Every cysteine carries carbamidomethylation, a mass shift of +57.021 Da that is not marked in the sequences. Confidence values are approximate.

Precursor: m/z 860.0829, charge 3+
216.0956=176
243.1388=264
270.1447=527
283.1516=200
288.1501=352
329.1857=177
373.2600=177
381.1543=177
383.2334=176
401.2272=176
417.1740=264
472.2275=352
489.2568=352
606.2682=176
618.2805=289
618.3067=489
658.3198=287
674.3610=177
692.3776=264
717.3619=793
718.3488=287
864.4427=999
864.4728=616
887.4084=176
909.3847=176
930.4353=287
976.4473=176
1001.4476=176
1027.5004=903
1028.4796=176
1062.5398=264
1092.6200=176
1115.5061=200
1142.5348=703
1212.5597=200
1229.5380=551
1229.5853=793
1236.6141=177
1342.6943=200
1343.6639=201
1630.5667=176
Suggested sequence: SSILAGYSQSNQLSDYFVEQWR, probability 0.90
Precursor error: +5.2 ppm; Cleavages seen: 8 of 21; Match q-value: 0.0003; From protein: FMN-dependent NADH:quinone oxidoreductase (azoR, Q8X9S9); Position in protein: 9-30; Taxon: Escherichia coli; Residues the ladder does not order: S1-I3, L4-L13, Q20-R22
Fragment ions:
216.0956=176 ?
243.1388=264 ?
270.1447=527 b3-H2O
283.1516=200 ?
288.1501=352 b3
329.1857=177 ?
373.2600=177 ?
381.1543=177 ?
383.2334=176 b4-H2O
401.2272=176 ?
417.1740=264 SQSN internal
472.2275=352 y3-NH3
489.2568=352 y3
606.2682=176 y9-H2O(2+)
618.2805=289 ?
618.3067=489 y4
658.3198=287 ?
674.3610=177 b7-H2O
692.3776=264 ?
717.3619=793 y5
718.3488=287 ?
864.4427=999 y6
864.4728=616 ?
887.4084=176 ?
909.3847=176 ?
930.4353=287 ?
976.4473=176 ?
1001.4476=176 ?
1027.5004=903 y7
1028.4796=176 ?
1062.5398=264 ?
1092.6200=176 ?
1115.5061=200 ?
1142.5348=703 y8
1212.5597=200 ?
1229.5380=551 y9
1229.5853=793 ?
1236.6141=177 ?
1342.6943=200 ?
1343.6639=201 ?
1630.5667=176 ?

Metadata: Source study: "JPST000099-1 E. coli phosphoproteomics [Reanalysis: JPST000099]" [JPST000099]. Sample origin: Escherichia coli. Sample conditions: extract: phosphopeptide enrichment. Digestion: trypsin. The experiment used TripleTOF 5600 as its mass spectrometer.